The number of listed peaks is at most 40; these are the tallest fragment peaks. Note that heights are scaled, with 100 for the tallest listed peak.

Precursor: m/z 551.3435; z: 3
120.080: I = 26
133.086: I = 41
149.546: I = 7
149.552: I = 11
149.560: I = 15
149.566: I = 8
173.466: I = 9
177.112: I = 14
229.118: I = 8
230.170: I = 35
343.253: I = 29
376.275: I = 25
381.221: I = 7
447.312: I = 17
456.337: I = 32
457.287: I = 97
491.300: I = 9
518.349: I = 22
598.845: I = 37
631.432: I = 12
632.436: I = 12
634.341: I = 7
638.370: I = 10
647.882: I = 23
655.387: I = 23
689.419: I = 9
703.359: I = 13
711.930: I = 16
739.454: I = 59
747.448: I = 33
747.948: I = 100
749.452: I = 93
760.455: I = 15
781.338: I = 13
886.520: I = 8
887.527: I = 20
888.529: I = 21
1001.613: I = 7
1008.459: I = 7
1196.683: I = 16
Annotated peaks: none
Peptide: unassigned
Neutral mass: 1651.009 Da

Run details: Sample from Thermochaetoides thermophila. Experimental condition: strain: CGMCC 3.17990; material: mycelium; medium: CCM medium; time: 3 days growth; temperature: 30, 50 and 55 °C mixed in one TMT set; fraction: 6. The sample was digested using trypsin. Instrument: Q Exactive Plus (fragmentation by HCD).